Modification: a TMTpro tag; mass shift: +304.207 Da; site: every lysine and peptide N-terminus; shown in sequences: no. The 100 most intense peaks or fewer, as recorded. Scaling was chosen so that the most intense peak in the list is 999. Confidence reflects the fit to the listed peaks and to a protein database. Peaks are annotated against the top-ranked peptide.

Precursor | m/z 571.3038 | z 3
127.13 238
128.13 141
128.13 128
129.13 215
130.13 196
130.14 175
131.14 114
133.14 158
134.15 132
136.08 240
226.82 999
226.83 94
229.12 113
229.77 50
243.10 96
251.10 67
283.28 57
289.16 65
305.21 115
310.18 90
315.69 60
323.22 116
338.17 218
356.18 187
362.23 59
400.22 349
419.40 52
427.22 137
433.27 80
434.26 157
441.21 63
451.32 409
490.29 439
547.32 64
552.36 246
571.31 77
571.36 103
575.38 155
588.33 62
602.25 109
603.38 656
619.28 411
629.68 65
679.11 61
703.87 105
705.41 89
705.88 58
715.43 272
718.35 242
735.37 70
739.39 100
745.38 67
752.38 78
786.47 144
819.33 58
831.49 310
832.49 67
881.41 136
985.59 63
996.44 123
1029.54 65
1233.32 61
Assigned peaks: reporter (127.13), reporter (128.13), reporter (128.13), reporter (129.13), reporter (130.13), reporter (130.14), reporter (131.14), reporter (133.14), reporter (134.15), imm(Y) (136.08), y_2 (289.16), intact tag (305.21), b_1 (362.23), b_2 (433.27), y_7(2+) (441.21), b_3 (490.29), a_4 (575.38), y_5-NH3 (602.25), b_4 (603.38), y_5 (619.28), y_6 (718.35), b_6 (831.49), b_6 iso1 (832.49), y_7 (881.41), y_8 (996.44)
First choice: GAGLLDYVNSENR (confidence 99%)
Mods: only the fixed ones
Share of listed intensity explained: 48%
Cleavages seen: 9 of 12
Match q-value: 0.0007
Measured neutral mass: 1710.890 Da
Stretches of unproven order: N9-E11, N12-R13

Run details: enzyme=trypsin. Which instrument? Orbitrap Fusion Lumos.